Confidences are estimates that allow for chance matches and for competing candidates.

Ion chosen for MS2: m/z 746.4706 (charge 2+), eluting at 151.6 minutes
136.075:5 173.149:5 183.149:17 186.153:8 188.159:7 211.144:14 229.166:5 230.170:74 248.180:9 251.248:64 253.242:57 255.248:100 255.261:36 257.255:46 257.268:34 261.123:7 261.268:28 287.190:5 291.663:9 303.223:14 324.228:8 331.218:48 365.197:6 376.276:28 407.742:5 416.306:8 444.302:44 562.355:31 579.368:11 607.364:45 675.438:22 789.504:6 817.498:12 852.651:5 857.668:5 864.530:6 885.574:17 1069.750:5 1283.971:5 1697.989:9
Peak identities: y(1) +K[TMT6plex] = 376.28, y(2) +W = 562.36, y(3) +I = 675.44, y(5) +PI = 885.57, b(1) +[TMT6plex]-T = 331.22, b(2) +L = 444.30, b(3) +Y = 607.36, b(5) +PI = 817.50, a(1) = 303.22, a(2) = 416.31, a(3) = 579.37, a(5) = 789.50, internal PII = 324.23, immonium Y = 136.08, cleaved tag = 230.17
Call: [TMT6plex]-TLYPIIWK[TMT6plex]
Posterior probability: 99%
Modifications: a TMT 6/10/11-plex tag on the N-terminus and a TMT 6/10/11-plex tag on K8 | Chemical formula: C69[13C]8H120N12[15N]2O15 | Cleavages seen: 6 of 7 | Order not fixed by the main ion series: P4-I5

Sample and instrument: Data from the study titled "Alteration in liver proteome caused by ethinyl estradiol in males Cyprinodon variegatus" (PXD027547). Species of origin: Cyprinodon variegatus. The study asks how the synthetic estrogen ethinyl estradiol changes the liver proteome of adult male sheepshead minnow. Fish were exposed to 100 ng/L ethinyl estradiol or a DMSO solvent control for 7 days. Five pools per treatment, each of three fish, were labelled in one TMT10-plex set and split into 8 fractions. Sample conditions: run type: fraction series; material: liver; sex: male; TMT mix: 5 ethinyl estradiol 100 ng/L pools and 5 solvent control (DMSO) pools; time: 7 days exposure. Digestion protease: trypsin. Note that the instrument was LTQ Orbitrap Elite.